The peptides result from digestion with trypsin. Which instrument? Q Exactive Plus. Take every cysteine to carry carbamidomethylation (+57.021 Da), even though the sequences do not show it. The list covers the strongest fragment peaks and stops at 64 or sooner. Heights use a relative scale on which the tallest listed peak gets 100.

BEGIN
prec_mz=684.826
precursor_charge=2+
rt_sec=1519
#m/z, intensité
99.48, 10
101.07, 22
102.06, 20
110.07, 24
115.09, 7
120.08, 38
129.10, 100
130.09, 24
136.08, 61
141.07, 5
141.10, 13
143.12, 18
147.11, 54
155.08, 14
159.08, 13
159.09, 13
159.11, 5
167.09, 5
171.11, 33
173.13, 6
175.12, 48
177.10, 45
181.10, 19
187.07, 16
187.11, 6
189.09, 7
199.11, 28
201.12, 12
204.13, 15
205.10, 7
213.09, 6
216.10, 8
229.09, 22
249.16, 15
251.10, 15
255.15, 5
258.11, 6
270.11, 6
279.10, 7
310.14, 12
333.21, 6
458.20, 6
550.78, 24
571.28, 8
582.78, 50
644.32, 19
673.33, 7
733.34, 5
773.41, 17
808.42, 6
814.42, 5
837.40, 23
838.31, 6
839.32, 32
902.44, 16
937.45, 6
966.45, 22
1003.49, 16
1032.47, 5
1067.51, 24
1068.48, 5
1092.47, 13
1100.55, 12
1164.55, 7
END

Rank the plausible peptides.
#1 GFPTESQM[Oxidation]AASVK - 0.99

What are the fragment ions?
129.10 (y_1-H2O) | 147.11 (y_1) | 582.78 (y_11^2) | 177.10 (a_2) | 120.08 (immonium F) | 130.09 (y_1-NH3) | 550.78 (y_11-CH4SO^2) | 837.40 (y_8) | 101.07 (immonium Q) | 966.45 (y_9) | 102.06 (immonium E) | 773.41 (y_8-CH4SO) | 1100.55 (y_11-CH4SO) | 205.10 (b_2) | 1164.55 (y_11) | 333.21 (y_3) | 733.34 (y_7-NH3)

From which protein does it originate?
Uncharacterized protein (PTTT1_LOCUS14754, A0A8J9S2J6), residues 18 to 30.